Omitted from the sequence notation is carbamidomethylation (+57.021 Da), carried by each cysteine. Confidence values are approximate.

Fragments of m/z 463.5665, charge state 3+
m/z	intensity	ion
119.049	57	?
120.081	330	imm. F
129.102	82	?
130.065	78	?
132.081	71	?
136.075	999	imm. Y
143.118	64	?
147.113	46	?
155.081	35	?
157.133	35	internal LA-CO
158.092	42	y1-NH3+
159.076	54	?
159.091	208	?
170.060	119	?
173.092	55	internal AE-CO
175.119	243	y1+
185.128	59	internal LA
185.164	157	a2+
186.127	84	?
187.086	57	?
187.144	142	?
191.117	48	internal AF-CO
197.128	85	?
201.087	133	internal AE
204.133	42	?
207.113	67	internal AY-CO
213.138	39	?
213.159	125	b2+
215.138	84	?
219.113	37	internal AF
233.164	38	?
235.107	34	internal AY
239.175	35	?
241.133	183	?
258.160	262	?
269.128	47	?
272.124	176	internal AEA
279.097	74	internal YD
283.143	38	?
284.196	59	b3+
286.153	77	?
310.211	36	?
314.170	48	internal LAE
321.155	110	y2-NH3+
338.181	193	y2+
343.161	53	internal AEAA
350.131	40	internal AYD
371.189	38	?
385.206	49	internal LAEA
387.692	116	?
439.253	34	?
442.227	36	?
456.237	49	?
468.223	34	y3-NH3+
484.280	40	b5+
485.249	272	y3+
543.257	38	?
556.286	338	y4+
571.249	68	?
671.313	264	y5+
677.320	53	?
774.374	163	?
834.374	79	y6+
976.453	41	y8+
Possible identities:
- VLAEAAYDAFYR (99%)
Mods: none | Elemental formula: C65H93N15O19 | Mass error: +0.3 ppm | Explained intensity: 61% | Bonds covered: 10 of 11 | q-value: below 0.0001 | Protein: Band 7 domain-containing protein (PTTT1_LOCUS55582, A0A8J9XDT1) | Residues: 85-96 | Observed mass: 1387.678 Da | Residues whose order the peaks leave open: V1-L2

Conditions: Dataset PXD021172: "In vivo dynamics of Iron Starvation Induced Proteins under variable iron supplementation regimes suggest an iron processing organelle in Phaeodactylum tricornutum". Organism(s): Phaeodactylum tricornutum. The sample: material: cells. The protein sample was treated with trypsin for digestion. Data acquired on Q Exactive Plus.